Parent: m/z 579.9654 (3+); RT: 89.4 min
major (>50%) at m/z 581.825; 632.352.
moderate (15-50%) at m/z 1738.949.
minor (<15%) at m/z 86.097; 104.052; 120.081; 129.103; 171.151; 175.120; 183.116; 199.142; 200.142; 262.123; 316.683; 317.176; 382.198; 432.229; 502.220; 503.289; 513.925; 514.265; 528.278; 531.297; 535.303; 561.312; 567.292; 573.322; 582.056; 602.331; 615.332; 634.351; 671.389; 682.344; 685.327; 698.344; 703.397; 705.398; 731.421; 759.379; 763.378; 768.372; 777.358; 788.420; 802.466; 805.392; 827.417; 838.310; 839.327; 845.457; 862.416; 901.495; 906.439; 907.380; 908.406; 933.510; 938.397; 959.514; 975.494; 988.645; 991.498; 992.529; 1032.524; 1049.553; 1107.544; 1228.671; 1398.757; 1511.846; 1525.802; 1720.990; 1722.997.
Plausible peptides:
- VVPYSAGMGLMPGGVFR | 90%
Mods: none; Molecular formula: C79H124N20O20S2; Monoisotopic mass: 1736.8742 Da; Order not fixed by the main ion series: P3-M8, G13-F16
Annotated peaks: y1 = 175.120, y5 = 535.303, y6 = 632.352, y6++ = 316.683, y7 = 763.378, y7++ = 382.198, y9 = 933.510, b2 = 199.142, b8 = 805.392, b9 = 862.416, b10 = 975.494, y6-NH3 = 615.332, b5-H2O = 528.278, a2 = 171.151, immonium L/I = 86.097, immonium M = 104.052, immonium F = 120.081

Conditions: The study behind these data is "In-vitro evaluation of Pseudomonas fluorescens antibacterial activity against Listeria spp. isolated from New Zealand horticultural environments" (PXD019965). The origin of the sample is Pseudomonas fluorescens. Pseudomonas fluorescens isolates from an apple packhouse that inhibit Listeria on solid media were profiled by whole-cell lysate proteomics to compare secretion system proteins, especially the type VI secretion system, among strains. Four strains were analysed. Cultures grown 24 h in BHI broth, pelleted; whole-cell lysates urea-denatured, cysteines alkylated with iodoacetamide, trypsin digested; nanoLC-MS/MS on TripleTOF 6600 with information-dependent acquisition, ProteinPilot search against UniProt P. fluorescens. The digest was prepared with trypsin. Recorded on TripleTOF 6600.